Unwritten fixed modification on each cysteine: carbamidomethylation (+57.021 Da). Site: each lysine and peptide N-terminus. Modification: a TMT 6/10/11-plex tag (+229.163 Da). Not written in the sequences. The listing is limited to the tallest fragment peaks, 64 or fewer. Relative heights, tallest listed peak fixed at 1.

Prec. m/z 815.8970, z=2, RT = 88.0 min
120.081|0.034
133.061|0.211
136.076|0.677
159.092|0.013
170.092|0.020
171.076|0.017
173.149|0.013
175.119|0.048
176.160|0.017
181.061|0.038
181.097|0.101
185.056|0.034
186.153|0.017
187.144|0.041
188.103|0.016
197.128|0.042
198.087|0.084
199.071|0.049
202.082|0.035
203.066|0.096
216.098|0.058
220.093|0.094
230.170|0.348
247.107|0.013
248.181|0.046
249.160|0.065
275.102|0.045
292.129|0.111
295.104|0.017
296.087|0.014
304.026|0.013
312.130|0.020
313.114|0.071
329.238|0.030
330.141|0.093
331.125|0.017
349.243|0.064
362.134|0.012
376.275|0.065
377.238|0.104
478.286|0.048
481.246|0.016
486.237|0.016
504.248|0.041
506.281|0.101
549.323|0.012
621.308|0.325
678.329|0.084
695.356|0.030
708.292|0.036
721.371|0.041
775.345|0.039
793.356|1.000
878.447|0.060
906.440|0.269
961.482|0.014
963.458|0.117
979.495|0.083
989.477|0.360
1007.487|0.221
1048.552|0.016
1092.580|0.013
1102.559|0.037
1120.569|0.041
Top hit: FEDGDLTLYQSN
Reliability: 99%
Mods: only the fixed ones
Formula: C69[13C]4H108N15[15N]O26
Calculated mass: 1629.7725 Da
Mass error: +4.2 ppm
Share of listed intensity explained: 80%
Bond coverage: 10 of 11
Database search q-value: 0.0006
Stretches of unproven order: Y9-Q10
Peak identities:
mz,ion
120.081,imm F
133.061,y1
136.076,imm Y
188.103,internal QS-CO
198.087,internal QS-H2O
202.082,y2-H2O
203.066,y2-NH3
216.098,internal QS
220.093,y2
230.170,whole tag
292.129,internal YQ
330.141,y3-H2O
331.125,y3-NH3
349.243,a1
377.238,b1
478.286,a2
506.281,b2
621.308,b3
678.329,b4
775.345,b5-H2O
793.356,b5
878.447,a6
906.440,b6
979.495,a7
989.477,b7-H2O
1007.487,b7
1092.580,a8
1102.559,b8-H2O
1120.569,b8

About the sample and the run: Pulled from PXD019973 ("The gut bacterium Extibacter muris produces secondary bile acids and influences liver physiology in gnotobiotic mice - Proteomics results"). Species sampled: Mus musculus. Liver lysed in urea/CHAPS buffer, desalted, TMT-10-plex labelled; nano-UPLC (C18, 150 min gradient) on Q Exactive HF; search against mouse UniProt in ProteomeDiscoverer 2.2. Recorded for this sample: material: liver. Protease for the digest: trypsin. Recorded on Q Exactive HF.